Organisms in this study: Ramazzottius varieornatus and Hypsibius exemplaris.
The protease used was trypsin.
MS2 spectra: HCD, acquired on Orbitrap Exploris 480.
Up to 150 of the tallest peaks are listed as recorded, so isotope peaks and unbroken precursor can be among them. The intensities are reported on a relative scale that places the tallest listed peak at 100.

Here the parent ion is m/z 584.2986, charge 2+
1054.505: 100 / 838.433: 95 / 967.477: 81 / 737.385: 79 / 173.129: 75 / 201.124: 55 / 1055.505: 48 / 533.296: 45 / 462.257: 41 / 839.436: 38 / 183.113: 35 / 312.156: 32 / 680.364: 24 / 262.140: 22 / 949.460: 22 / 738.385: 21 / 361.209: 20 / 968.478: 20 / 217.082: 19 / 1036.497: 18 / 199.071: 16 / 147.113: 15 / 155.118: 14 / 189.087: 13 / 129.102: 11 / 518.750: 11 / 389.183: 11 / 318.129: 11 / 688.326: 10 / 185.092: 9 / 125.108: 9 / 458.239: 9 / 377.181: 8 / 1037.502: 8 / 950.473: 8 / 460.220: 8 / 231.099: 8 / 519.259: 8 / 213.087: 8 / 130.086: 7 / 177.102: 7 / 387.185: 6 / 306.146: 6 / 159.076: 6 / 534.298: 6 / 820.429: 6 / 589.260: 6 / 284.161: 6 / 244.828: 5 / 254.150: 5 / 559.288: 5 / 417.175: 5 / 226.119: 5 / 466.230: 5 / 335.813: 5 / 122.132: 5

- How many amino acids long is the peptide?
  11 residues in total.

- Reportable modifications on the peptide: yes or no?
  None to report.

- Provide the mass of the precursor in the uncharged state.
  M = (m/z − 1.00728) × 2 = 1166.583 Da.

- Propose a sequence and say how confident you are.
  LSETGFATVDK
Conf.: very high, 99%

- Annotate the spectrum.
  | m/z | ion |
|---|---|
| 129.102 | y1-H2O |
| 130.086 | y1-NH3 |
| 147.113 | y1 |
| 159.076 | internal-TG |
| 173.129 | a2 |
| 183.113 | b2-H2O |
| 189.087 | internal-SE-CO |
| 199.071 | internal-SE-H2O |
| 201.124 | b2 |
| 213.087 | internal-ET-H2O |
| 217.082 | internal-SE |
| 231.099 | internal-ET |
| 262.140 | y2 |
| 306.146 | internal-TGF |
| 312.156 | b3-H2O |
| 318.129 | internal-SET |
| 361.209 | y3 |
| 377.181 | internal-TGFA |
| 387.185 | internal-ATVD |
| 462.257 | y4 |
| 518.750 | y10-H2O++ |
| 533.296 | y5 |
| 534.298 | y5 isotope |
| 680.364 | y6 |
| 688.326 | b7-H2O |
| 737.385 | y7 |
| 738.385 | y7 isotope |
| 820.429 | y8-H2O |
| 838.433 | y8 |
| 839.436 | y8 isotope |
| 949.460 | y9-H2O |
| 967.477 | y9 |
| 968.478 | y9 isotope |
| 1036.497 | y10-H2O |
| 1037.502 | y10-H2O isotope |
| 1054.505 | y10 |
| 1055.505 | y10 isotope |

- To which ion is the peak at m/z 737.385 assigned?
  m/z 737.385: y7, the last 7 residues (GFATVDK), charge 1+.